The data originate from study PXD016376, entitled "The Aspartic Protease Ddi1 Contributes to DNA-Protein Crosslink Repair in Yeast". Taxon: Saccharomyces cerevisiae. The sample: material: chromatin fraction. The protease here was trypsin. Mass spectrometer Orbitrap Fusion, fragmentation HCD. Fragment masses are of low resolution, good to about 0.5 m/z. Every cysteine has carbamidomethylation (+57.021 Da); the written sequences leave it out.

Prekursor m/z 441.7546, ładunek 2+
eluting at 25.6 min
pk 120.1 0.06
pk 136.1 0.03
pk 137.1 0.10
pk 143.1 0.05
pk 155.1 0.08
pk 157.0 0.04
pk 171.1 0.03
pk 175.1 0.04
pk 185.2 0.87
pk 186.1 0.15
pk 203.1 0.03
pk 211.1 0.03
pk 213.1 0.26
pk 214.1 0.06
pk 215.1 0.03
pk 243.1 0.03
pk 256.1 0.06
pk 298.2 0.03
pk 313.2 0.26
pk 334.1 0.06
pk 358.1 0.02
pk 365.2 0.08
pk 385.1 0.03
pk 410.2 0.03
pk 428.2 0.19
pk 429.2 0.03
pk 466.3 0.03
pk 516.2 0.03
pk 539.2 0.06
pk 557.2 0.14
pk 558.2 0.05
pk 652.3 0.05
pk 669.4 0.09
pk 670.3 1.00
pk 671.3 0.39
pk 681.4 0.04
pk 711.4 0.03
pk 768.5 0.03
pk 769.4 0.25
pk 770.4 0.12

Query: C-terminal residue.
Residue: lysine (K).

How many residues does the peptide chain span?
8 amino acid residues.

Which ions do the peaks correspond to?
155.1: y1 +K(+8), 256.1: y2 +T, 313.2: y3 +G, 428.2: y4 +D, 557.2: y5 +E, 670.3: y6 +L, 769.4: y7 +V, 213.1: b2 +IV, 137.1: y1-H2O, 410.2: y4-H2O, 539.2: y5-H2O, 652.3: y6-H2O, 185.2: a2, 298.2: a3, 429.2: y4+i, 558.2: y5+i, 671.3: y6+i, 770.4: y7+i

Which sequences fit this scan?
IVLEDGTK(+8) [99%]

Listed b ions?
b2.